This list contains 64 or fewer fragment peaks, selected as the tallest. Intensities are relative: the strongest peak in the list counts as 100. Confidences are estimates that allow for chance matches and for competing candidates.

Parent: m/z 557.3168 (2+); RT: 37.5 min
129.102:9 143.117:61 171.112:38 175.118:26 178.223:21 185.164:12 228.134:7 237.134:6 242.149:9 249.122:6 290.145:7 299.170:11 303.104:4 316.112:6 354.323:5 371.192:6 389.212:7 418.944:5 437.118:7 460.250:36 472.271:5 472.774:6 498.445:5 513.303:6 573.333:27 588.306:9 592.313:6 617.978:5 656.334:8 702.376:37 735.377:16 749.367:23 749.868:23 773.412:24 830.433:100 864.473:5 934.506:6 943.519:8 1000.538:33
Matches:
#1 IGIGAEIAVDR - 0.99
Formula: C48H84N14O16
Calculated mass: 1112.6190 Da
Matched intensity: 67%
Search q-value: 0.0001
Protein's organism: Mycolicibacterium smegmatis
Stretches of unproven order: none
Peak assignments:
| m/z | ion |
|---|---|
| 175.118 | y1 +R |
| 290.145 | y2 +D |
| 389.212 | y3 +V |
| 460.250 | y4 +A |
| 573.333 | y5 +I |
| 702.376 | y6 +E |
| 773.412 | y7 +A |
| 830.433 | y8 +G |
| 943.519 | y9 +I |
| 1000.538 | y10 +G |
| 171.112 | b2 +IG |
| 143.117 | a2 |
| 228.134 | GIG internal |
| 299.170 | GIGA internal |
| 371.192 | IGAE internal |
Apparently also in the isolation window: AVADEFTAKFGEQVR (3+), giving b3 242.149, y5 588.306, y6 735.377, y8 934.506

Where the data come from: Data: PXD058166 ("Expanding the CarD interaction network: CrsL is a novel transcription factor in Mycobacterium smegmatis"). Sampled organism(s): Mycolicibacterium smegmatis. Sample details: material: cells; genotype: ApeB-FLAG; treatment: anhydrotetracycline induction; dose: 10 ng/mL anhydrotetracycline; time: stationary phase (24 h); medium: Middlebrook 7H9 with 0.2% glycerol and 0.05% Tween 80; extract: anti-FLAG immunoprecipitation eluate. The digestion used trypsin. The spectra come from Orbitrap Fusion Lumos, and fragmentation was by HCD.